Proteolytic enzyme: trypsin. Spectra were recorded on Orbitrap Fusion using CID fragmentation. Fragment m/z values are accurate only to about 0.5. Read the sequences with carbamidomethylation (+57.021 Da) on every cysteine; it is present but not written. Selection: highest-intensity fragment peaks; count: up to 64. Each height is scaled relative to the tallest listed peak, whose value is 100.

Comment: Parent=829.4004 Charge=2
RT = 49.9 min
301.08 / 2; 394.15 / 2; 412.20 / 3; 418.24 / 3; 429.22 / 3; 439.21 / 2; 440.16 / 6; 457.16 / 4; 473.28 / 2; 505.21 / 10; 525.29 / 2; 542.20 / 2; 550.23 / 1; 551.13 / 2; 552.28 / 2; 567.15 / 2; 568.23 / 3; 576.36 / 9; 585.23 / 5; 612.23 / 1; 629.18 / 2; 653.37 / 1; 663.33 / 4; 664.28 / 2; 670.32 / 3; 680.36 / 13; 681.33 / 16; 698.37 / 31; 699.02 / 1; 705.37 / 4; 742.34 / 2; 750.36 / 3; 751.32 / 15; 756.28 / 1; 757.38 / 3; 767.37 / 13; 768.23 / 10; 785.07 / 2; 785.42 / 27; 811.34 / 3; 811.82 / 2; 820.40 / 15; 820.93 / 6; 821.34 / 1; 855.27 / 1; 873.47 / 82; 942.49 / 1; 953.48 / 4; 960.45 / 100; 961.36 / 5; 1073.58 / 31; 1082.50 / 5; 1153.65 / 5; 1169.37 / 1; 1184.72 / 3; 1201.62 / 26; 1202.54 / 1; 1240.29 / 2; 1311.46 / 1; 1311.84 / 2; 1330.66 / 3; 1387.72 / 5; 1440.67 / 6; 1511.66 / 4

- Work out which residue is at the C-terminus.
  Lysine, written K.

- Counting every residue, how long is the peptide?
  Residues: 17.

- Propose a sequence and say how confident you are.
  GVNGEQLSPAEASAEAK (prob. 99%)

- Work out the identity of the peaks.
  y4 at 418.24, a5 at 429.22, b5-18 at 439.21, b5-17 at 440.16, b5 at 457.16, y5 at 505.21, b6-17 at 568.23, y6 at 576.36, b6 at 585.23, a7 at 670.32, b7-18 at 680.36, b7-17 at 681.33, b7 at 698.37, y7 at 705.37, y15^2 at 751.32, a8 at 757.38, b8-18 at 767.37, b8 at 785.42, p-18^2 at 820.40, y9 at 873.47, y10-18 at 942.49, b10 at 953.48, y10 at 960.45, y10 13C at 961.36, y11 at 1073.58, b11 at 1082.50, b12 at 1153.65, y12-17 at 1184.72, y12 at 1201.62, y12 13C at 1202.54, y13 at 1330.66, y14 at 1387.72, b15 at 1440.67, b16 at 1511.66

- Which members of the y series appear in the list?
  y4, y5, y6, y7, y9, y10, y11, y12, y13, y14 and y15.

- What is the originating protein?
  Uncharacterized protein (AB1Y20_005533, A0AB34J6U4), residues 53 to 69.

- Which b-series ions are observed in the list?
  b5, b6, b7, b8, b10, b11, b12, b15 and b16.